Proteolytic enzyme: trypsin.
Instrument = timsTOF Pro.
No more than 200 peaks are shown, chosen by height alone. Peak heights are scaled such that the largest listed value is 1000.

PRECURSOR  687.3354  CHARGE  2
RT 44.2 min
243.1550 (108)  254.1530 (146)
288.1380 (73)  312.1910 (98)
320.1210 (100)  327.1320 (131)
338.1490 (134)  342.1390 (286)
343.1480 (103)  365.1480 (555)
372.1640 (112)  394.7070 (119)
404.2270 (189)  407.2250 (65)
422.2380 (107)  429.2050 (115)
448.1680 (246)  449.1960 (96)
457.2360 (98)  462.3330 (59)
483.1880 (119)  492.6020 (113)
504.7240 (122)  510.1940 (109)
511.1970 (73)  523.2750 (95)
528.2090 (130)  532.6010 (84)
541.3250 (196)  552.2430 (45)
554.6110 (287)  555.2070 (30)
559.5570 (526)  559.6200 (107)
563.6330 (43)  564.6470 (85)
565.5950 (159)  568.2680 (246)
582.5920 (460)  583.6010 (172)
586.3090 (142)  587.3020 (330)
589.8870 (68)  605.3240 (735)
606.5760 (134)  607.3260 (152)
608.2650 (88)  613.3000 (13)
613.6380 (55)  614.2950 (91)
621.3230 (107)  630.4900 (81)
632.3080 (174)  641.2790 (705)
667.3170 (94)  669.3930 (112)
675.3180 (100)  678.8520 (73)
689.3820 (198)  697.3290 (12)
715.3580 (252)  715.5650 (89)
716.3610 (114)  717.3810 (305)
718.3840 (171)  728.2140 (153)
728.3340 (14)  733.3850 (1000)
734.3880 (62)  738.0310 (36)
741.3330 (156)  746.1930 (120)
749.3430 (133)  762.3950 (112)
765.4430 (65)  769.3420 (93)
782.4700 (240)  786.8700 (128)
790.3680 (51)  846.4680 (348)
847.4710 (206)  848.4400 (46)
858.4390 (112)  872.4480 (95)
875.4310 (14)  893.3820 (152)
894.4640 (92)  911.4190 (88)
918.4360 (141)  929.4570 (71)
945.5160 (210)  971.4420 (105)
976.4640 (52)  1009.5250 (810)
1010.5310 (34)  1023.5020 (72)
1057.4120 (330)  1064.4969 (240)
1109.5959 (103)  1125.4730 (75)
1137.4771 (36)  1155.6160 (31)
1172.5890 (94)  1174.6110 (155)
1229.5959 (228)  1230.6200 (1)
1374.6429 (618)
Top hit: [Carbamidomethyl]-SGYYIQPTLM[Oxidation]K (70%)
Ions assigned:
internal PTL	312.1910
b3	365.1480
y3	407.2250
b4-H2O	510.1940
b4-H2O isotope	511.1970
b4	528.2090
y5-CH4SO	541.3250
internal YYIQ	568.2680
y5	605.3240
b5	641.2790
y6	733.3850
y6 isotope	734.3880
b6	769.3420
y7-CH4SO	782.4700
y7	846.4680
y7 isotope	847.4710
y8	1009.5250
y8 isotope	1010.5310
y9	1172.5890
y10	1229.5959